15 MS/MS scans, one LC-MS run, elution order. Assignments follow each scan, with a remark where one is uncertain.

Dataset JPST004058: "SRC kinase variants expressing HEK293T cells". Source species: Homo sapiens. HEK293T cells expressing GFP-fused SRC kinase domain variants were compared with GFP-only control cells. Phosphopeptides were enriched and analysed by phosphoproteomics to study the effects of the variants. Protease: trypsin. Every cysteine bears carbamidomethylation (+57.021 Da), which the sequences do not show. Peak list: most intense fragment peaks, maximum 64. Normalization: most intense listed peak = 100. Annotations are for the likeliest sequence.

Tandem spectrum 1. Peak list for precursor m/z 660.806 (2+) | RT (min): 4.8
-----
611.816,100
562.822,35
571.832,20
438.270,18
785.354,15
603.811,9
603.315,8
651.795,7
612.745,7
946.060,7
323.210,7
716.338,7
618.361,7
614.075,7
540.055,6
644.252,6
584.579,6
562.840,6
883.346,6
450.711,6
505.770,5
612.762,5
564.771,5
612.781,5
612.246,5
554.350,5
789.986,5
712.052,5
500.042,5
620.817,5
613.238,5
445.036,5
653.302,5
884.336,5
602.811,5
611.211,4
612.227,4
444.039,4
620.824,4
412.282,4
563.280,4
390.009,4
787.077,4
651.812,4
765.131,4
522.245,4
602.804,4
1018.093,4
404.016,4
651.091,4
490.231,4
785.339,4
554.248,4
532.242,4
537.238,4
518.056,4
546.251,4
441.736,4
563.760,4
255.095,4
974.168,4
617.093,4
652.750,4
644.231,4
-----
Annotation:
m/z 438.270: y4
m/z 412.282: b3 +RRV
m/z 716.338: b5 +S(ph)H
m/z 883.346: b6 +S(ph)
m/z 323.210: y3-H2O
m/z 618.361: b5-H3PO4
m/z 785.354: b6-H3PO4
m/z 490.231: b8-H3PO4++
m/z 611.816: precursor-H3PO4++
m/z 651.795: precursor-H2O++
Possible peptides:
- RRVS(ph)HS(ph)PPPK (90%)
Matched intensity: 36%
Precursor neutral mass: 1319.597 Da

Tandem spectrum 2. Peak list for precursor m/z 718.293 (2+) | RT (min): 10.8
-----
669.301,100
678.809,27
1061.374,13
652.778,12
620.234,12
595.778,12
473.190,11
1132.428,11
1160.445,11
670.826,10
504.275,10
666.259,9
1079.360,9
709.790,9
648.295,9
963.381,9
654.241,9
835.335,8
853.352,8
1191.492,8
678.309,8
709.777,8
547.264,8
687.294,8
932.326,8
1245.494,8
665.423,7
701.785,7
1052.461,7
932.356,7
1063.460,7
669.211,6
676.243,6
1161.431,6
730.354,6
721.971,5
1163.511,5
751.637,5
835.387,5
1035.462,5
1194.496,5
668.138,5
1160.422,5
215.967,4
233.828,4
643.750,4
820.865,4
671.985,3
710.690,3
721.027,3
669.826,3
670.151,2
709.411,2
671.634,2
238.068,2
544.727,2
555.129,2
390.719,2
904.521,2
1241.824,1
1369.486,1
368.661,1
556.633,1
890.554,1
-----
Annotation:
m/z 504.275: y4
m/z 932.326: b7
m/z 1061.374: b8 +E
m/z 1160.422: b9 +V
m/z 963.381: b8-H3PO4
m/z 1191.492: b10-H3PO4
m/z 1132.428: a9
m/z 669.301: precursor-H3PO4++
m/z 709.777: precursor-NH3++
m/z 473.190: int. DEVE
m/z 1161.431: b9 13C
Possible peptides:
- YRSDS(ph)QDEVEK (50%)
- YRS(ph)DSQDEVEK (35%)
Precursor neutral mass: 1434.571 Da

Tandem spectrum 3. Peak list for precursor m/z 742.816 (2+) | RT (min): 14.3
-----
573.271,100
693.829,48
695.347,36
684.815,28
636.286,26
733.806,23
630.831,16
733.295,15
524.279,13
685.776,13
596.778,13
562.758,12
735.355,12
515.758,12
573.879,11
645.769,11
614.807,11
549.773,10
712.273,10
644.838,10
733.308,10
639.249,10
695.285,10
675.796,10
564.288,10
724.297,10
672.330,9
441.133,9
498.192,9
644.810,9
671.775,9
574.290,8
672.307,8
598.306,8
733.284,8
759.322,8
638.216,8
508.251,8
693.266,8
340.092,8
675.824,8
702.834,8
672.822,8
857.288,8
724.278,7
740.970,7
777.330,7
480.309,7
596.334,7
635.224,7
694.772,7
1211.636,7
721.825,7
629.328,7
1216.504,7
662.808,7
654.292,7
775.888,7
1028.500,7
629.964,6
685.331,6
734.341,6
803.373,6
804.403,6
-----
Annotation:
m/z 573.271: y10++
m/z 340.092: b3 +GTT(ph)
m/z 777.330: b7
m/z 524.279: y10-H3PO4++
m/z 759.322: b7-H2O
m/z 693.829: precursor-H3PO4++
m/z 733.806: precursor-H2O++
Possible peptides:
- GTT(ph)PPRSPEAS(ph)PK (25%)
- GTT(ph)PPRS(ph)PEASPK (25%)
- GT(ph)TPPRSPEAS(ph)PK (5%)
- GT(ph)TPPRS(ph)PEASPK (5%)
Precursor neutral mass: 1483.617 Da

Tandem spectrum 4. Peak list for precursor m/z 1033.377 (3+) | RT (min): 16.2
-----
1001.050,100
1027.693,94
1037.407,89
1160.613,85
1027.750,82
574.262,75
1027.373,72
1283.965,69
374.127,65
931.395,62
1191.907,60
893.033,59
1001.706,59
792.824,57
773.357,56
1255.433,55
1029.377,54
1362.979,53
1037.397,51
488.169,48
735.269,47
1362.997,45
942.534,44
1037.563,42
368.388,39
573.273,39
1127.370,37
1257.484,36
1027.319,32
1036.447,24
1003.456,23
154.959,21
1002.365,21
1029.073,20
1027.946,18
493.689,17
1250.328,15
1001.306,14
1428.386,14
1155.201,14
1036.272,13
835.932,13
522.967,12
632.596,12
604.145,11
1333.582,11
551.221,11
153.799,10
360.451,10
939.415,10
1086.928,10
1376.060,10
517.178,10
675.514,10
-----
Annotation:
m/z 573.273: y5
m/z 773.357: y7 +AE
m/z 931.395: y9 +GT
m/z 1362.997: y25++
m/z 374.127: b4
m/z 488.169: b5 +N
m/z 1029.377: b11-H2O
m/z 1027.373: precursor-H2O+++
m/z 1027.693: precursor-NH3+++
m/z 517.178: int. EEEE
Possible peptides:
- DSGNNSGDQATEEEEGGY(ph)SCGTAESHDSK (40%)
- DSGNNSGDQATEEEEGGYS(ph)CGTAESHDSK (10%)
Precursor neutral mass: 3097.109 Da

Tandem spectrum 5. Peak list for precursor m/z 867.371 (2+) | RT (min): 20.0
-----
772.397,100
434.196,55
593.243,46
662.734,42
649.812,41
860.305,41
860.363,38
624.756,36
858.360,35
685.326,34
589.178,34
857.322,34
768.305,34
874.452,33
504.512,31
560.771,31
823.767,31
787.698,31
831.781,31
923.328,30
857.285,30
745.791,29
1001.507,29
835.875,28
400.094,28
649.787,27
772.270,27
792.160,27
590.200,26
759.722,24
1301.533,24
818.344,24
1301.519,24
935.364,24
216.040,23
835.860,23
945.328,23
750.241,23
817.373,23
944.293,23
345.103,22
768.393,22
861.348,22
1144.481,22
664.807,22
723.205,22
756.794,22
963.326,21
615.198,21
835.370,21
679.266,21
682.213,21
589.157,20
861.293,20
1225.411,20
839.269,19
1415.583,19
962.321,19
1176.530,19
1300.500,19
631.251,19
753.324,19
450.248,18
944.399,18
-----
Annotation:
m/z 434.196: y4
m/z 772.397: y7 +PLQ
m/z 1001.507: y9 +QT
m/z 768.305: y13++
m/z 589.178: b4
m/z 861.293: b7 +GSQ
m/z 962.321: b8 +T
m/z 1415.583: b12
m/z 835.370: precursor-CH4SO++
m/z 858.360: precursor-H2O++
m/z 835.875: precursor-CH4SO++ 13C
m/z 963.326: b8 13C
Possible peptides:
- TPM(ox)Y(ph)GSQTPLQDGSR (95%)
Matched intensity: 23%
Precursor neutral mass: 1732.727 Da

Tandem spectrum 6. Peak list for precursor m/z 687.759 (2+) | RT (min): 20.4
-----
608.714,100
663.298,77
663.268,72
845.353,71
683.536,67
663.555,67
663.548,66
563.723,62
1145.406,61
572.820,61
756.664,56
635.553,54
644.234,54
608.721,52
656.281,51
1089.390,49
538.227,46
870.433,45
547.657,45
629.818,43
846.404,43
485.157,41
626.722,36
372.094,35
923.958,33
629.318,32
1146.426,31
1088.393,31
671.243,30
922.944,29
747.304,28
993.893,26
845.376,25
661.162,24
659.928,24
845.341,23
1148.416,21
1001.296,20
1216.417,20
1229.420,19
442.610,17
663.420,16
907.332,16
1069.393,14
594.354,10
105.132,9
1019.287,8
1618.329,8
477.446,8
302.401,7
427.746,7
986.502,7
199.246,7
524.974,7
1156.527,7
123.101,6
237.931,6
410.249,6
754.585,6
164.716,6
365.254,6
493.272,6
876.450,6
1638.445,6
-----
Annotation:
m/z 845.353: y6
m/z 1088.393: y7 +Y(ph)
m/z 1145.406: y8 +G
m/z 1216.417: y9 +A
m/z 608.721: y9++
m/z 644.234: y10++ +A
Possible peptides:
- SAAGY(ph)PDYYCK (85%)
Matched intensity: 15%
Precursor neutral mass: 1373.503 Da

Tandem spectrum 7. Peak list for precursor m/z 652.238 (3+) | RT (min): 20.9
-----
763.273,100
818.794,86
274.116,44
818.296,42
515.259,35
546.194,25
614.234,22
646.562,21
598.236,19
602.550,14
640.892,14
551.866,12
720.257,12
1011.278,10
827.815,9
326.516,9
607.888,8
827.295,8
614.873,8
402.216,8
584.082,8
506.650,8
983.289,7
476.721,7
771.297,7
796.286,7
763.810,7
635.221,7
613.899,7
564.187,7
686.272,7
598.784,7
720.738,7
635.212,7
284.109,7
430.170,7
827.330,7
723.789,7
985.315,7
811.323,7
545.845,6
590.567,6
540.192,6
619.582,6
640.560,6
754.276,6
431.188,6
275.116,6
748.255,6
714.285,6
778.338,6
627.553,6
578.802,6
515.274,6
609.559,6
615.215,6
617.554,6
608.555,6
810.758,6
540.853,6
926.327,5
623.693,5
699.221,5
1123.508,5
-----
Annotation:
m/z 515.259: y4
m/z 476.721: y7++ +YHH
m/z 598.236: y8++ +Y(ph)
m/z 763.273: y10++ +SY(ph)
m/z 827.295: y11++ +Q
m/z 551.866: y11+++
m/z 430.170: b3 +DWQ
m/z 720.738: b9++
m/z 754.276: y10-H2O++
m/z 818.296: y11-H2O++
m/z 818.794: y11-NH3++
m/z 284.109: b2-H2O
m/z 274.116: a2
m/z 619.582: precursor-H3PO4+++
m/z 646.562: precursor-NH3+++
Possible peptides:
- DWQSY(ph)Y(ph)YHHPQDR (50%)
- DWQSY(ph)YY(ph)HHPQDR (25%)
- DWQS(ph)YY(ph)YHHPQDR (10%)
Precursor neutral mass: 1953.692 Da

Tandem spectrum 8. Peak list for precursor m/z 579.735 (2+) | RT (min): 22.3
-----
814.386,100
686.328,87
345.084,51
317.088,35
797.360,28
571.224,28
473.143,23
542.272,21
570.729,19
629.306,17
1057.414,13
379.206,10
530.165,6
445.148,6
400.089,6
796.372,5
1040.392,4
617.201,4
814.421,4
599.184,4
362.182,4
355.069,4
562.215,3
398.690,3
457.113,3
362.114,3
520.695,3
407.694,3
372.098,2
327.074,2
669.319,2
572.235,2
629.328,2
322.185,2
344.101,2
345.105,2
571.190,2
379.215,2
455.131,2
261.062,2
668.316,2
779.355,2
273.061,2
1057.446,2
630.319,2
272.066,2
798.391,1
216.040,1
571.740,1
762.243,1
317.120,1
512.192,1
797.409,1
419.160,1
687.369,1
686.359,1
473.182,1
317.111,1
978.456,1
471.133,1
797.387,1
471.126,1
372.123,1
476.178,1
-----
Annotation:
m/z 322.185: y2 +FR
m/z 379.206: y3 +G
m/z 542.272: y4 +Y
m/z 629.306: y5 +S
m/z 686.328: y6 +G
m/z 814.386: y7 +Q
m/z 407.694: y7++
m/z 1057.414: y8 +Y(ph)
m/z 345.084: b2 +TY(ph)
m/z 473.143: b3 +Q
m/z 530.165: b4 +G
m/z 617.201: b5 +S
m/z 362.182: y3-NH3
m/z 668.316: y6-H2O
m/z 796.372: y7-H2O
m/z 797.360: y7-NH3
m/z 398.690: y7-H2O++
m/z 1040.392: y8-NH3
m/z 520.695: y8-NH3++
m/z 327.074: b2-H2O
m/z 455.131: b3-H2O
m/z 599.184: b5-H2O
m/z 762.243: b6-H2O
m/z 317.088: a2
m/z 445.148: a3
m/z 570.729: precursor-H2O++
m/z 571.224: precursor-NH3++
m/z 344.101: int. Y(ph)Q-CO
m/z 372.098: int. Y(ph)Q
m/z 216.040: immonium Y(ph)
Possible peptides:
- TY(ph)QGSYGFR (99%)
Matched intensity: 88%
Precursor neutral mass: 1157.455 Da

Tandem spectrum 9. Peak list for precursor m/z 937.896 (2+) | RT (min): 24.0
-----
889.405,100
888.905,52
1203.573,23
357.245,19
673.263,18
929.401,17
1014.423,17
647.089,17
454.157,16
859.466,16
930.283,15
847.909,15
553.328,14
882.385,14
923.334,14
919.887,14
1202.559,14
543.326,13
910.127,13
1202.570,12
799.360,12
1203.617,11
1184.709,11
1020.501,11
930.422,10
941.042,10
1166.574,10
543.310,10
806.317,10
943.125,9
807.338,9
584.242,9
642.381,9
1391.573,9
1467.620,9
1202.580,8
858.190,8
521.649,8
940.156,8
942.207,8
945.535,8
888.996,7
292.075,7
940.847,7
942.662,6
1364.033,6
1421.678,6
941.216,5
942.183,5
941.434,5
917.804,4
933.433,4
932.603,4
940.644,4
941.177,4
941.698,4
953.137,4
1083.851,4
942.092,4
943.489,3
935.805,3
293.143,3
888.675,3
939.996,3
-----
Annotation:
m/z 357.245: y3 +PIK
m/z 543.310: y5 +GE
m/z 642.381: y6 +V
m/z 1202.570: y11
m/z 930.283: b7
m/z 888.905: precursor-H3PO4++
m/z 889.405: precursor-H3PO4++ 13C
Possible peptides:
- RAT(ph)PS(ph)PCSSEVGEPIK (85%)
Matched intensity: 30%
Precursor neutral mass: 1873.777 Da

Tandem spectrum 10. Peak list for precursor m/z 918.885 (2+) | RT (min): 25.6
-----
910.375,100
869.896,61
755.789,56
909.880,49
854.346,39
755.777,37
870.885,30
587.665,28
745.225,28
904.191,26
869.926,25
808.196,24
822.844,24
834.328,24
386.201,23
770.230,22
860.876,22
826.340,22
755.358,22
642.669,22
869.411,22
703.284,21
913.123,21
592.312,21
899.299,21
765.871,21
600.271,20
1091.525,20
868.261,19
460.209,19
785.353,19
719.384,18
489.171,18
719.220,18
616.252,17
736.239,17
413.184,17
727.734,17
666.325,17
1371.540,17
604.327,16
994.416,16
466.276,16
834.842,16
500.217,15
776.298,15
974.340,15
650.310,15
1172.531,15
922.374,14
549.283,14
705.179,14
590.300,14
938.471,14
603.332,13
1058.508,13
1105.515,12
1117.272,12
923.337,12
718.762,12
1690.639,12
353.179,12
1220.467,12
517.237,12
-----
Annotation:
m/z 549.283: y5
m/z 386.201: b4
m/z 517.237: b5 +M
m/z 1690.639: b16
m/z 500.217: b5-NH3
m/z 600.271: b6-H2O
m/z 869.896: precursor-H3PO4++
m/z 909.880: precursor-H2O++
m/z 910.375: precursor-NH3++
Possible peptides:
- GLSQMTTS(ph)ADTDVDTSK (50%)
- GLSQMTT(ph)SADTDVDTSK (20%)
- GLSQMT(ph)TSADTDVDTSK (15%)
- GLSQMTTSADT(ph)DVDTSK (5%)
Precursor neutral mass: 1835.755 Da

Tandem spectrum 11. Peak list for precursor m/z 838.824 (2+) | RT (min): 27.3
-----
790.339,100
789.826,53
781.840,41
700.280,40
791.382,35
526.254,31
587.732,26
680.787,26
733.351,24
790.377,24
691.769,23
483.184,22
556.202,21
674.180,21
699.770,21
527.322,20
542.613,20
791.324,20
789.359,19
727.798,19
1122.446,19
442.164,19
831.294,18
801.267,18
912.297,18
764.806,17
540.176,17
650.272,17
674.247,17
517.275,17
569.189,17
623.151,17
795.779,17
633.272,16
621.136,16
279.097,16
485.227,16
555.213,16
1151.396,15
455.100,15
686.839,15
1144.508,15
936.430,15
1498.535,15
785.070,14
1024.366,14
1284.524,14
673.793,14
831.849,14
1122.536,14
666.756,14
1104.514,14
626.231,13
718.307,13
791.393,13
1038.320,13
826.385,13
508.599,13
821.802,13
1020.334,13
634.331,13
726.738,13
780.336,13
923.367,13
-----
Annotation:
m/z 526.254: y4
m/z 699.770: y11++
m/z 279.097: b2 +YD
m/z 442.164: b3 +Y
m/z 556.202: b4 +N
m/z 1038.320: b8
m/z 1151.396: b9 +L
m/z 936.430: y8-H2O
m/z 789.826: precursor-H3PO4++
Possible peptides:
- YDYNS(ph)GEELESYK (55%)
- YDYNSGEELES(ph)YK (35%)
Precursor neutral mass: 1675.633 Da

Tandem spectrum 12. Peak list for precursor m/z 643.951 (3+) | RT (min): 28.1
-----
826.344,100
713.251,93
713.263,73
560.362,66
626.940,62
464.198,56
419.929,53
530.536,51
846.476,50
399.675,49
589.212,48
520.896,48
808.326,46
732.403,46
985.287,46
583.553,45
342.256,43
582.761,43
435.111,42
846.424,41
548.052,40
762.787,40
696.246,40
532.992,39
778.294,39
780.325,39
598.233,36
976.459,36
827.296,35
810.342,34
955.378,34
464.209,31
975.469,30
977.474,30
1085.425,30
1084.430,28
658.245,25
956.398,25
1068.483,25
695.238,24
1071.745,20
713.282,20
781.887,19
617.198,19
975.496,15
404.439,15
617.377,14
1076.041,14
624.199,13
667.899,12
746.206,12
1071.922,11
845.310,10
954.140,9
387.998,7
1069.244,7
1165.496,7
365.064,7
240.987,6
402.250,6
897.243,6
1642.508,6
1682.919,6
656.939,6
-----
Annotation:
m/z 846.424: y7
m/z 975.469: y8 +E
m/z 598.233: b4
m/z 713.251: b5 +D
m/z 826.344: b6 +L
m/z 955.378: b7 +E
m/z 1084.430: b8 +E
m/z 808.326: b6-H2O
m/z 713.263: b11-NH3++
m/z 827.296: int. PEY(ph)DLE
m/z 1085.425: b8 13C
Possible peptides:
- KPEY(ph)DLEEDDQEVLK (90%)
Matched intensity: 27%
Precursor neutral mass: 1928.831 Da

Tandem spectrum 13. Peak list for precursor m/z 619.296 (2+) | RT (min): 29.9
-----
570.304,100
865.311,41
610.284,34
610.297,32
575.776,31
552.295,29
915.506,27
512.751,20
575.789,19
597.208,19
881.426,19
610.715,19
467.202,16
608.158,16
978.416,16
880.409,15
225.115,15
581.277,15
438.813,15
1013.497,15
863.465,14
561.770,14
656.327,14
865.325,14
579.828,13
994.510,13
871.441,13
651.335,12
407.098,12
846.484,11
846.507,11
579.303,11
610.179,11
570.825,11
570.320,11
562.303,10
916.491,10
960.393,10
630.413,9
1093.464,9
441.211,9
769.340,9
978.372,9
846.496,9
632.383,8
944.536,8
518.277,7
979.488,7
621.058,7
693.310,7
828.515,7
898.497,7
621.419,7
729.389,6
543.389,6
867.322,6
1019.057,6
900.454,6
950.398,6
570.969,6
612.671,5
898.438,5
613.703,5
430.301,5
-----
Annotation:
m/z 430.301: y4
m/z 543.389: y5 +L
m/z 630.413: y6 +S
m/z 846.496: y8 +SE
m/z 1013.497: y9 +S(ph)
m/z 575.776: y10++ +H
m/z 865.311: b8
m/z 915.506: y9-H3PO4
m/z 880.409: b9-H3PO4
m/z 960.393: b9-H2O
m/z 570.304: precursor-H3PO4++
m/z 610.284: precursor-H2O++
Possible peptides:
- SHS(ph)SESLGILK (90%)
- SHSS(ph)ESLGILK (5%)
Matched intensity: 33%
Precursor neutral mass: 1236.577 Da

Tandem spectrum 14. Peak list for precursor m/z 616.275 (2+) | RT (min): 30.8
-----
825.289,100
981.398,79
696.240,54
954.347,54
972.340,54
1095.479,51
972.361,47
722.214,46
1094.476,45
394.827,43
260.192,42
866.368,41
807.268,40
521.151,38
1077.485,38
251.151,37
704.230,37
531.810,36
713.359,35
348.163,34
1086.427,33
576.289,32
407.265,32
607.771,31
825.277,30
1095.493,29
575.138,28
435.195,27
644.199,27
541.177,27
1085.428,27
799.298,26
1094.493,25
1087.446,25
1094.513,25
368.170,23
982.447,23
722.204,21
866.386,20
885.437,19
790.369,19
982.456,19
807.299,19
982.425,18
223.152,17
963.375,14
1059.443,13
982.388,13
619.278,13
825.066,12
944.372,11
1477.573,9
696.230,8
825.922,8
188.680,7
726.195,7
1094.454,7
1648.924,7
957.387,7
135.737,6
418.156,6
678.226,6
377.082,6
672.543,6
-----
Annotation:
m/z 260.192: y2 +LK
m/z 407.265: y3 +F
m/z 866.368: y6 +SY(ph)E
m/z 981.398: y7 +D
m/z 1094.476: y8 +L
m/z 251.151: b2 +HL
m/z 696.240: b5 +DSY(ph)
m/z 825.277: b6 +E
m/z 972.340: b7 +F
m/z 1085.428: b8 +L
m/z 963.375: y7-H2O
m/z 348.163: b3-H2O
m/z 435.195: b4-H2O
m/z 678.226: b5-H2O
m/z 807.268: b6-H2O
m/z 954.347: b7-H2O
m/z 223.152: a2
m/z 607.771: precursor-NH3++
m/z 575.138: int. DSY(ph)E
m/z 1086.427: b8 13C
m/z 1095.479: y8 13C
Possible peptides:
- HLDSY(ph)EFLK (99%)
Matched intensity: 45%
Precursor neutral mass: 1230.535 Da

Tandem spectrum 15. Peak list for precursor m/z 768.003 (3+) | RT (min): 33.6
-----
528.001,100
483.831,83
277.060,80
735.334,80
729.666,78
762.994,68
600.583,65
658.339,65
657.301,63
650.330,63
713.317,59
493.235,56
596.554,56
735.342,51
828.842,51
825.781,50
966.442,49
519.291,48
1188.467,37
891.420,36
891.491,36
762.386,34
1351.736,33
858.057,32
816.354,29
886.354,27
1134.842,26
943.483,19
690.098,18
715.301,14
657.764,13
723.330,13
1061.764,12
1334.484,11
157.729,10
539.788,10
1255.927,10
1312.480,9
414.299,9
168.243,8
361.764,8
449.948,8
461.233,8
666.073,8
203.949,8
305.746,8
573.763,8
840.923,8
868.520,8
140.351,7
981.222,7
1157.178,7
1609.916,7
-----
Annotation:
m/z 519.291: y4
m/z 891.420: y8
m/z 715.301: b6
m/z 816.354: b7 +T
m/z 886.354: b8-NH3
m/z 657.301: b12-H3PO4++
m/z 735.342: precursor-H3PO4+++
Possible peptides:
- QDKPMDTSVLS(ph)EEGGEPFQK (75%)
- QDKPMDTS(ph)VLSEEGGEPFQK (15%)
Precursor neutral mass: 2300.987 Da